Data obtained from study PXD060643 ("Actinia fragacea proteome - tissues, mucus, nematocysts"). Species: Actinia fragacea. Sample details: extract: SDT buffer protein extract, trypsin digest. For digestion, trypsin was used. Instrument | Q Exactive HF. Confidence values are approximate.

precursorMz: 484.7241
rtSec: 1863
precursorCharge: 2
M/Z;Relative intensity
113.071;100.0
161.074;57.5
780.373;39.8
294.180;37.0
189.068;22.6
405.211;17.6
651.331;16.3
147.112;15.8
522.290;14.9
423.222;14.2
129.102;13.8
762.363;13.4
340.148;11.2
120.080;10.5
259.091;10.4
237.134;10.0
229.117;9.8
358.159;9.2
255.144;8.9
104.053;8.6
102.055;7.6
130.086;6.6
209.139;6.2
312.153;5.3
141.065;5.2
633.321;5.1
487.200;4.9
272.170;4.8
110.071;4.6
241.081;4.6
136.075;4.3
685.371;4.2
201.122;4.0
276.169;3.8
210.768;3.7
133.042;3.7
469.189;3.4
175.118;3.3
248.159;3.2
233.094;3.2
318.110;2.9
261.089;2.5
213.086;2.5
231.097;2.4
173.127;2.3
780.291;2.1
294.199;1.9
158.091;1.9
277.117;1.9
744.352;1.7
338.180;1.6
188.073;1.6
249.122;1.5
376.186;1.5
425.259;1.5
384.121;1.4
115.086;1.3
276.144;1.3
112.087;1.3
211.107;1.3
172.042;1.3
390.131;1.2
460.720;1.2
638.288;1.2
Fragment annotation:
161.074 → a2
780.373 → y6
294.180 → y2
189.068 → b2
405.211 → y3-H2O
651.331 → y5
147.112 → y1
522.290 → y4
423.222 → y3
129.102 → y1-H2O
762.363 → y6-H2O
340.148 → internal EEV-H2O
120.080 → imm F
259.091 → internal EE
229.117 → internal EV
358.159 → internal EEV
104.053 → imm M
102.055 → imm E
130.086 → y1-NH3
633.321 → y5-H2O
487.200 → internal EEVE
241.081 → internal EE-H2O
201.122 → internal EV-CO
276.169 → y2-H2O
233.094 → internal ME-CO
318.110 → b3
261.089 → internal ME
231.097 → internal EE-CO
277.117 → internal EF
249.122 → internal EF-CO
376.186 → internal VEF
211.107 → internal EV-H2O
390.131 → internal MEE
Top hit: GMEEVEFK (0.99)
Elemental formula: C42H65N9O15S
Monoisotopic mass: 967.4321 Da
Precursor mass error: +1.6 ppm
Share of listed intensity explained: 66%
Cleavages seen: 6 of 7
Neutral mass: 967.434 Da